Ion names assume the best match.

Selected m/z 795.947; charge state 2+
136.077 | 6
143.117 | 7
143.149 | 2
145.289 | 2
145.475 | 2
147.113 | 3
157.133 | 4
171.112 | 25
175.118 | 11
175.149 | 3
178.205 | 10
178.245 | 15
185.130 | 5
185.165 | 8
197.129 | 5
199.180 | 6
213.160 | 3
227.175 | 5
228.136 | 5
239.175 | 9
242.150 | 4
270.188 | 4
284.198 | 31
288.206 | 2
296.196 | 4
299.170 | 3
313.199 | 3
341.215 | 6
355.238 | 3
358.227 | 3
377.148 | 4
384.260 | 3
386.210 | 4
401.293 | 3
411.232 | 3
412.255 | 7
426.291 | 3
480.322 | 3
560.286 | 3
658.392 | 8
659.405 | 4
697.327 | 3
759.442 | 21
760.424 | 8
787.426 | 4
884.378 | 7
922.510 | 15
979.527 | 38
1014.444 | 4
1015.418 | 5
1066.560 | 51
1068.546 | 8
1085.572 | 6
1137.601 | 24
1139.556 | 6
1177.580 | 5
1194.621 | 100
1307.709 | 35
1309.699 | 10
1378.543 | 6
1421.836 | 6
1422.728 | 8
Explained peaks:
m/z 136.077: immonium Y
m/z 143.117: a2
m/z 157.133: internal AI-CO
m/z 171.112: b2
m/z 175.118: y1
m/z 185.130: internal AI
m/z 199.180: internal IL-CO
m/z 227.175: internal IL
m/z 242.150: internal LGA
m/z 284.198: b3
m/z 288.206: y2
m/z 355.238: internal AILG
m/z 384.260: y3-NH3
m/z 401.293: y3
m/z 658.392: y6
m/z 759.442: y7
m/z 922.510: y8
m/z 979.527: y9
m/z 1066.560: y10
m/z 1137.601: y11
m/z 1177.580: y12-NH3
m/z 1194.621: y12
m/z 1307.709: y13
Rank 1: VAILGASGYTGAELLR, 99%
Modified residues: none | Elemental formula: C71H119N19O22 | Matched intensity: 67% | Cleavages seen: 12 of 15 | Measured neutral mass: 1589.879 Da | Order taken from the database: V1-A2, G11-E13

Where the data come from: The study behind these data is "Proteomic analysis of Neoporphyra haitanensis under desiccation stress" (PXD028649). The sample was sourced from Pyropia haitanensis. The sample: material: thalli; treatment: desiccation to 5% relative water content. Protein digestion was performed with trypsin. Fragmentation by HCD; spectra measured on Orbitrap Fusion Lumos.